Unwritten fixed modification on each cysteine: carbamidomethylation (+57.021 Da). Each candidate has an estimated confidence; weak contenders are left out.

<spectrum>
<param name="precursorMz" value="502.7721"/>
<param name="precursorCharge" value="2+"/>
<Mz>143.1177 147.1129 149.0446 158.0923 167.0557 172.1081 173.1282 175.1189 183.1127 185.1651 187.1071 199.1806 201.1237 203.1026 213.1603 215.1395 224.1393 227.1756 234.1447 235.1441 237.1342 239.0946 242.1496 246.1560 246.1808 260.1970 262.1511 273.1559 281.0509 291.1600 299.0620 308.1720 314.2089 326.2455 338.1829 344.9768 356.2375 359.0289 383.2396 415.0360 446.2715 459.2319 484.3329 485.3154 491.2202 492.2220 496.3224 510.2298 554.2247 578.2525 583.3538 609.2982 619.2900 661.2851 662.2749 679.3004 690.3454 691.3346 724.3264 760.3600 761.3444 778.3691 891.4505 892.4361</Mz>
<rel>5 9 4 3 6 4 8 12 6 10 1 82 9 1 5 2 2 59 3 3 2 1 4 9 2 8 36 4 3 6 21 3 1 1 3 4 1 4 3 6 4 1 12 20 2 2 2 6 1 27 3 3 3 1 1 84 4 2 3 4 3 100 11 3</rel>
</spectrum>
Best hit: LLVTSNDSR, confident, 99%
Molecular formula: C41H73N13O16; Theoretical neutral mass: 1003.5298 Da; Precursor error: -0.2 ppm; Matched intensity: 71%; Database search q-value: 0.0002; Measured neutral mass: 1003.530 Da
Peak labels: {"158.09": "y1-NH3", "173.13": "internal VT-CO", "175.12": "y1", "183.11": "internal VT-H2O", "185.17": "internal LV-CO", "199.18": "a2", "201.12": "internal VT", "213.16": "internal LV", "227.18": "b2", "262.15": "y2", "314.21": "internal LVT", "326.25": "b3", "491.22": "y4", "578.25": "y5", "661.29": "y6-H2O", "662.27": "y6-NH3", "679.30": "y6", "760.36": "y7-H2O", "761.34": "y7-NH3", "778.37": "y7", "891.45": "y8"}

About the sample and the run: The sample under study is from Caenorhabditis elegans. Experimental condition: material: whole worm lysate, RNA bait pulldown; time: gravid adult; medium: NGM plates with E. coli HB101. The peptides result from digestion with trypsin. What were the spectra measured on? Q Exactive. Multiply charged fragments may be listed at their singly charged m/z, since the data were charge-deconvoluted.